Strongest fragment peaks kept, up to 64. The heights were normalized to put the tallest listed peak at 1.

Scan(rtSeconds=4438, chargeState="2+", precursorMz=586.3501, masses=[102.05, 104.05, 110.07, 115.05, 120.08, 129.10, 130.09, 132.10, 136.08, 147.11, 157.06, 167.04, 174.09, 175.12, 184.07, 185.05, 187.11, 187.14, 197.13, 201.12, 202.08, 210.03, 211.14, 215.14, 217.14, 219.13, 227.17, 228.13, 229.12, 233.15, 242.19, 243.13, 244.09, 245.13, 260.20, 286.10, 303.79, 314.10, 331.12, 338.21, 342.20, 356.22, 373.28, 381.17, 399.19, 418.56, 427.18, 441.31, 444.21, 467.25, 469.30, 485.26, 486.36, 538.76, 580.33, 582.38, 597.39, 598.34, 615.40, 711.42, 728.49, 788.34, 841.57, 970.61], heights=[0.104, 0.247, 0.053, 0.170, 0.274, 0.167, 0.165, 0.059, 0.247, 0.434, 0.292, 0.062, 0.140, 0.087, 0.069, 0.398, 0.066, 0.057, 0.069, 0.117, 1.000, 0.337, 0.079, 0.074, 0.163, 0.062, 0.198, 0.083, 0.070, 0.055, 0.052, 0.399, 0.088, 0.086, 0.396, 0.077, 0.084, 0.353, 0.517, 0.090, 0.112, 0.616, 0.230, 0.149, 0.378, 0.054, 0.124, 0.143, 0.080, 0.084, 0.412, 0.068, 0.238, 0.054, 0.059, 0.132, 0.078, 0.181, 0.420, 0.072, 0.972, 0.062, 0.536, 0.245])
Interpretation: SNELLELILK (99%)
Mods: none
Calculated mass: 1170.6860 Da
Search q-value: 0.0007
Neutral mass: 1170.686 Da
Order not fixed by the main ion series: S1-N2
Peak identities: 102.05 [immonium E], 129.10 [y1-H2O], 130.09 [y1-NH3], 147.11 [y1], 174.09 [a2], 184.07 [b2-H2O], 185.05 [b2-NH3], 202.08 [b2], 215.14 [int EL-CO], 227.17 [int LL], 242.19 [y2-H2O], 243.13 [int EL], 244.09 [int NE], 260.20 [y2], 314.10 [b3-NH3], 331.12 [b3], 338.21 [int ELL-H2O], 356.22 [int ELL], 373.28 [y3], 427.18 [b4-NH3], 444.21 [b4], 469.30 [int LLEL], 485.26 [int ELLE], 486.36 [y4], 597.39 [y5-H2O], 615.40 [y5], 728.49 [y6], 841.57 [y7], 970.61 [y8]

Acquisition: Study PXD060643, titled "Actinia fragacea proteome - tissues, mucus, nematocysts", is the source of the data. Organism(s): Actinia fragacea. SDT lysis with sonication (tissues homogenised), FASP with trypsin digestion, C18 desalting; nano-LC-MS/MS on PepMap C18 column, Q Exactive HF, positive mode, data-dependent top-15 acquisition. Experimental condition: extract: SDT buffer protein extract, trypsin digest. Enzyme: trypsin. MS instrument: Q Exactive HF | fragmentation: HCD.